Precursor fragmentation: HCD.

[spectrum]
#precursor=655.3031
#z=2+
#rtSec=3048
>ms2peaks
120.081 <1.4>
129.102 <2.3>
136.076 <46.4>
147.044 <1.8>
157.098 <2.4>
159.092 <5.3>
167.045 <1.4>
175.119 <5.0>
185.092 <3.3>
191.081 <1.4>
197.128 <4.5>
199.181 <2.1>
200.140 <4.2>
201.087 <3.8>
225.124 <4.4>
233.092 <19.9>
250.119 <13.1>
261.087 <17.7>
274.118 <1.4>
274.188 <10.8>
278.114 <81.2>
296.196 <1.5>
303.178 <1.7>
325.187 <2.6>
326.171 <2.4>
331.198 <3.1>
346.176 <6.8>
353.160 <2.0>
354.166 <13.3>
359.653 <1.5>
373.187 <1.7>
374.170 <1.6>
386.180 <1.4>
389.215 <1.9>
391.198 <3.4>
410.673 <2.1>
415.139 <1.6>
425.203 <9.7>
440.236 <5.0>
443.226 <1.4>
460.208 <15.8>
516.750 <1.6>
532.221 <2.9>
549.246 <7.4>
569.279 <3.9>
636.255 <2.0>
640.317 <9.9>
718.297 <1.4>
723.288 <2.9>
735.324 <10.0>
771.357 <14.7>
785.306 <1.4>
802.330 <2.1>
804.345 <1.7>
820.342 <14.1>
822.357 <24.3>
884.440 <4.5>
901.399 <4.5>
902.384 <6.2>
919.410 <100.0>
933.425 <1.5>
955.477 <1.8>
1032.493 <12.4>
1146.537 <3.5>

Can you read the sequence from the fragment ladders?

The precursor sits at m/z 655.3031 with charge 2+, so the neutral mass is 1308.592 Da.

Here is the y series, read from the C-terminus and starting from water plus a proton (19.018):
y2 274.188: +255.170 = a gap (could be R + V, in either order)
y3 389.215: +115.027 = D
y4 549.246: +160.031 = C(+57.02)
y5 735.324: +186.078 = W
y6 822.357: +87.033 = S
y7 919.410: +97.053 = P
y8 1032.493: +113.083 = L/I
y9 1146.537: +114.044 = N
Taking the last y ion from MH+ leaves 163.06 = Y

b series (read from the N-terminus; start 1.007, a proton):
b2 278.114: +277.107 = a gap (could be N + Y, in either order)
b3 391.198: +113.084 = L/I

The steps fix YNLPSWC[Carbamidomethyl]D[255.170], where a mass stands for residues that they leave open. Mass does not tell L from I, so L stands for either.

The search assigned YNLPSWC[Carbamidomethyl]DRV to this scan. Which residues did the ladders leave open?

255.170 Da is RV, whose residues add up to 255.170.
Whole peptide: calculated 1308.592 Da, measured 1308.592.

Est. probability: 0.99
Interpreted peaks:
imm. Y	136.08
int PS-CO	157.10
imm. W	159.09
int PS	185.09
a2	250.12
b2-NH3	261.09
int SW	274.12
y2	274.19
b2	278.11
int NLP	325.19
y5-NH3++	359.65
b3-H2O	373.19
b3-NH3	374.17
y3	389.22
b3	391.20
y7++	460.21
y8++	516.75
y4-NH3	532.22
y4	549.25
y5-NH3	718.30
y5	735.32
int PSWC[Carbamidomethyl]DR	802.33
y6-H2O	804.35
y6	822.36
y7-H2O	901.40
y7-NH3	902.38
y7	919.41
y8	1032.49
y9	1146.54